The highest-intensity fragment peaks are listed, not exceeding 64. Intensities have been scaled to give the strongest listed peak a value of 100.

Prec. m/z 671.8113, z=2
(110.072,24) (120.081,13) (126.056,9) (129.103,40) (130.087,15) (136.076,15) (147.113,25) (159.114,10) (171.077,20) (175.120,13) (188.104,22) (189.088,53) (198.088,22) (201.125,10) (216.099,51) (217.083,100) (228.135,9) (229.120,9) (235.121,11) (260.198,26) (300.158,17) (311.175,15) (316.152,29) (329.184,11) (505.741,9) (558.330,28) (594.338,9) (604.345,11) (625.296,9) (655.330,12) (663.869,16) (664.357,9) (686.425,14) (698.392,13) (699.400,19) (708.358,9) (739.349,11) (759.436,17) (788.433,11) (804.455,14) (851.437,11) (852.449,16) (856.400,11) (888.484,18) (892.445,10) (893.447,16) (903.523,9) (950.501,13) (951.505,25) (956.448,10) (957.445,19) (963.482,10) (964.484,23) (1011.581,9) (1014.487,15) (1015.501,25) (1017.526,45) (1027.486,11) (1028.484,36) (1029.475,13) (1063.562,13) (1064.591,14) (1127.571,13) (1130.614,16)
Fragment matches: 147.113 = y1, 260.198 = y2, 708.358 = y6, 956.448 = y8, 1027.486 = y9, 217.083 = b2, 316.152 = b3, 129.103 = y1-H2O, 130.087 = y1-NH3, 892.445 = y8-CH4SO, 963.482 = y9-CH4SO, 189.088 = a2, 300.158 = internal-EVA, 120.081 = imm. F
Rank 1: SEVATM[Oxidation]DFADLK, high
Molecular formula: C57H91N13O22S
Monoisotopic mass: 1341.6122 Da
Precursor error: -3.1 ppm
Backbone bonds with an ion: 6 of 11
Protein: Altered inheritance of mitochondria protein 9, mitochondrial (AIM9, P40053)
Residues: 186-197
Observed mass: 1341.608 Da
Order not shown by the fragments: S1-E2, T5-M6, D7-D10

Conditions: The biological material was derived from Saccharomyces cerevisiae. Protease: trypsin.